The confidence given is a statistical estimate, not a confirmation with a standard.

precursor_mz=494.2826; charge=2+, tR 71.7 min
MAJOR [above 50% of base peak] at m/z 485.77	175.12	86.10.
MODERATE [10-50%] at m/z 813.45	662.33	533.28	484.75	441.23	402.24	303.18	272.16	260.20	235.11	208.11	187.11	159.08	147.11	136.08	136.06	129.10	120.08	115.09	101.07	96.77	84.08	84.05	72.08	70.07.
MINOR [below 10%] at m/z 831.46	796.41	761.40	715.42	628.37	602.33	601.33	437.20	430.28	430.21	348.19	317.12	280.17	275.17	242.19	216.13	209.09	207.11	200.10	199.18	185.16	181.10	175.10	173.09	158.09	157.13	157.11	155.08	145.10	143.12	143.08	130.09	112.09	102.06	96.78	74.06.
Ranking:
1. RLEVLSDR (0.80)
2. other (0.20)
Measured neutral mass: 986.551 Da
Peak assignments: {"immonium V": 72.08, "immonium E-H2O": 84.05, "immonium L/I": 86.10, "immonium E": 102.06, "immonium R-NH3": 112.09, "y1-H2O+": 157.11, "y1-NH3+": 158.09, "y1+": 175.12, "precursor-NH3++": 485.77, "b7-NH3+": 796.41, "b7+": 813.45, "y7+": 831.46}

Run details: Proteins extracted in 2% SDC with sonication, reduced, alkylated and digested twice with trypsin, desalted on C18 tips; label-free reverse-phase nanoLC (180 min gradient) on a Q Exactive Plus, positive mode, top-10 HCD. Digest: trypsin. Fragmented using HCD.